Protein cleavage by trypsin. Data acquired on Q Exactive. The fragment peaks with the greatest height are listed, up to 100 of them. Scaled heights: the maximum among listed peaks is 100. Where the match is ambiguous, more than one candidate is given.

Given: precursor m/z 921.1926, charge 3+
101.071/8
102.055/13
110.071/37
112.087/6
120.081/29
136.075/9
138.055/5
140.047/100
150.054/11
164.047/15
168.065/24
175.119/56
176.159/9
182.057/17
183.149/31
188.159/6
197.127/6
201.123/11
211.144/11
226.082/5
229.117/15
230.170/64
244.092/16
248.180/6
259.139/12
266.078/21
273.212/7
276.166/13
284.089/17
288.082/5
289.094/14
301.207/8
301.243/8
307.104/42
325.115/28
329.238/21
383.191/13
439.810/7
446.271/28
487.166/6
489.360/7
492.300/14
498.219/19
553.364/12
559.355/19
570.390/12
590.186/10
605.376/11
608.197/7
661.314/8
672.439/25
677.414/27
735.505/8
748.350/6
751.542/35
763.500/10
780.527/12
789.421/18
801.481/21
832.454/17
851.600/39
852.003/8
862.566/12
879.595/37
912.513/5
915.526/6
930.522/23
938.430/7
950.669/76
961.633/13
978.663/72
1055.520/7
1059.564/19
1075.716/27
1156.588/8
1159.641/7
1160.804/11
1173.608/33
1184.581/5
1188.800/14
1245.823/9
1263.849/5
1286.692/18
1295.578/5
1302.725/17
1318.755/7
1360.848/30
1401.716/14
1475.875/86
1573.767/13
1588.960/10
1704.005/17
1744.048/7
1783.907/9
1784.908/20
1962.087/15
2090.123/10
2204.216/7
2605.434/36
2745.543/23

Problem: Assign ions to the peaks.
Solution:
175.119 → y1
276.166 → y2
446.271 → y4
559.355 → y5
672.439 → y6
801.481 → y7
930.522 → y8
1059.564 → y9
1173.608 → y10
1286.692 → y11
1401.716 → y12
1573.767 → y14
1783.907 → y16
301.207 → b1
570.390 → b3
780.527 → b5
879.595 → b6
978.663 → b7
1075.716 → b8
1188.800 → b9
1245.823 → b10
1360.848 → b11
1475.875 → b12
1588.960 → b13
852.003 → b14(2+)
2090.123 → b17
259.139 → y2-NH3
912.513 → y8-H2O
1156.588 → y10-NH3
553.364 → b3-NH3
763.500 → b5-NH3
862.566 → b6-NH3
961.633 → b7-NH3
273.212 → a1
851.600 → a6
950.669 → a7
1160.804 → a9
288.082 → int(GDD)
383.191 → int(PLGD)
498.219 → int(PLGDD)
102.055 → Imm-E
112.087 → Imm-R-NH3
230.170 → tag ion

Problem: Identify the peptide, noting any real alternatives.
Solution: {"[+229.1629]-AIRPIVVPLGDDINEEELLGITR": "99%"}

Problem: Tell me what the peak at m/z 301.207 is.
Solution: You are looking at b1 at m/z 301.207, which corresponds to the first residue (A), charge 1+.